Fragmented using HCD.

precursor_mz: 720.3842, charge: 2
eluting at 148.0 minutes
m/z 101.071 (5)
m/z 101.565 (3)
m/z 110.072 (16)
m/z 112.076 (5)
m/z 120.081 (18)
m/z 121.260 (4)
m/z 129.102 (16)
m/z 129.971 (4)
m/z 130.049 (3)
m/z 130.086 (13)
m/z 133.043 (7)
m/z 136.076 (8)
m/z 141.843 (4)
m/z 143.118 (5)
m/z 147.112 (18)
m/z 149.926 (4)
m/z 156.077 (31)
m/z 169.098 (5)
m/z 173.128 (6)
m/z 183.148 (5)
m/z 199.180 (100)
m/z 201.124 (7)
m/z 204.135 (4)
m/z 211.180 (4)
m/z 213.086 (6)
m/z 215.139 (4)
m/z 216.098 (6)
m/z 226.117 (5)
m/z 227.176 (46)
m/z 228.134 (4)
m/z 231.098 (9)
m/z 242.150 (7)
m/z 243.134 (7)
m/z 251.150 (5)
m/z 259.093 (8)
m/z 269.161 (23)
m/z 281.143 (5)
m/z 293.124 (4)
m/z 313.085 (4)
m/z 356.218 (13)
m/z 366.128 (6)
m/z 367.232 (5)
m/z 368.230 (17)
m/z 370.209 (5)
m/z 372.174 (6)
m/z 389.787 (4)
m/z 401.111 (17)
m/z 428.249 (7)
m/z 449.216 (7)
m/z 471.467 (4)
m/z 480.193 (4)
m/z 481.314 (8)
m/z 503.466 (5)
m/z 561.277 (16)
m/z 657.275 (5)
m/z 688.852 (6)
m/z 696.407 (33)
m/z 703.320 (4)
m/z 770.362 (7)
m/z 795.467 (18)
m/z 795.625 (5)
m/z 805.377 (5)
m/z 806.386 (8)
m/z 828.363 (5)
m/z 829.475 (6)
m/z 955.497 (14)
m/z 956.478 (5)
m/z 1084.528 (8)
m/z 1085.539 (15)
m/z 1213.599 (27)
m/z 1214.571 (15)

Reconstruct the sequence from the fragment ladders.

Precursor: m/z 720.3842; charge: 2+; neutral mass: 1438.754 Da.

Start at 19.018 (water plus a proton) and follow the y series from the C-terminus:
y1 156.077: +137.059 = H
y2 269.161: +113.084 = L/I
y3 368.230: +99.069 = V
y4 481.314: +113.084 = L/I
y6 696.407: +215.093 = a gap consistent with N + T, or Q + S
y7 795.467: +99.060 = V
y8 955.497: +160.030 = C(+57.02)
y10 1213.599: +258.102 = possibly E + E
The gap from the last y ion to the whole peptide (MH+) is 226.16, which corresponds to possibly L/I + L/I

The b-ion series, read from the N-terminus, with a start of 1.007 (one proton):
b2 227.176: +226.169 = possibly L/I + L/I
b3 356.218: +129.042 = E

b 356.218 plus y 955.497 differs from the neutral mass plus two protons by 129.05 = E

That gives (226.169 Da)EEC(cam)V(215.093 Da)LVLH; these steps do not settle the rest. L = Leu or Ile.

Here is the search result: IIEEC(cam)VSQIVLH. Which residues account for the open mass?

226.169 Da is II, whose residues add up to 226.168.
215.093 Da is SQ, whose residues add up to 215.091.
Calculated mass 1438.749 Da; observed 1438.754 Da.

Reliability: almost certain, 99%
Ions assigned: [(101.071, "imm Q"), (110.072, "imm H"), (133.043, "imm C(cam)"), (156.077, "y1+"), (199.180, "a2+"), (215.139, "int(IE-CO)"), (216.098, "int(SQ)"), (227.176, "b2+"), (231.098, "int(EE-CO)"), (242.150, "int(QI)"), (243.134, "int(IE)"), (251.150, "y2-H2O+"), (259.093, "int(EE)"), (269.161, "y2+"), (356.218, "b3+"), (368.230, "y3+"), (372.174, "int(IEE)"), (428.249, "int(VSQI)"), (481.314, "y4+"), (696.407, "y6+"), (795.467, "y7+"), (955.497, "y8+"), (1213.599, "y10+")]